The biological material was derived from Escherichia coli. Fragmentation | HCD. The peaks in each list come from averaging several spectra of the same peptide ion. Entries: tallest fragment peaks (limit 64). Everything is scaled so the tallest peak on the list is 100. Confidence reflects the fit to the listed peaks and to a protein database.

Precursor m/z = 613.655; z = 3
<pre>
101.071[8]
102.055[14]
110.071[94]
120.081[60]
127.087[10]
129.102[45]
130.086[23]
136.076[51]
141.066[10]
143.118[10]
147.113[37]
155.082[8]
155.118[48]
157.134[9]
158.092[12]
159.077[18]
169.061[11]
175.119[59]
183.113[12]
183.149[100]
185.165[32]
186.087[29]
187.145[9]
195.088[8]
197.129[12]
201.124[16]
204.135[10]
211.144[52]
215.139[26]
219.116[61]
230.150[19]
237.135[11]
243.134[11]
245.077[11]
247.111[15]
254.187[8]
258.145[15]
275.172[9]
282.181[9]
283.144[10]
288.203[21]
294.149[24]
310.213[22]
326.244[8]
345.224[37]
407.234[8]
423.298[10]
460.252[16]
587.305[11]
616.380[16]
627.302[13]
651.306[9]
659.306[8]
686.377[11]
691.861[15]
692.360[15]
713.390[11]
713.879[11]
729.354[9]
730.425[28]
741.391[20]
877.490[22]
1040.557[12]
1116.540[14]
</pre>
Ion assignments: 147.11 y1 +K | 294.15 y2 +M[+15.9949] | 407.23 y3 +L | 651.31 y5 +DE | 659.31 y12++ | 211.14 b2 +PL | 310.21 b3 +V | 423.30 b4 +I | 129.10 y1-H2O | 130.09 y1-NH3 | 230.15 y2-CH4SO | 587.31 y5-CH4SO | 686.38 y6-CH4SO | 1116.54 y11-CH4SO | 627.30 y12-CH4SO++ | 183.15 a2 | 326.24 internal LVI | 102.06 imm E | 110.07 imm H
Peptide candidates:
* PLVIVHGGGC[+57.0215]VVDELM[+15.9949]K - firm, 99%
Modified residues: carbamidomethylation on C10 and oxidation on M16
Theoretical neutral mass: 1837.9430 Da
Organism: Escherichia coli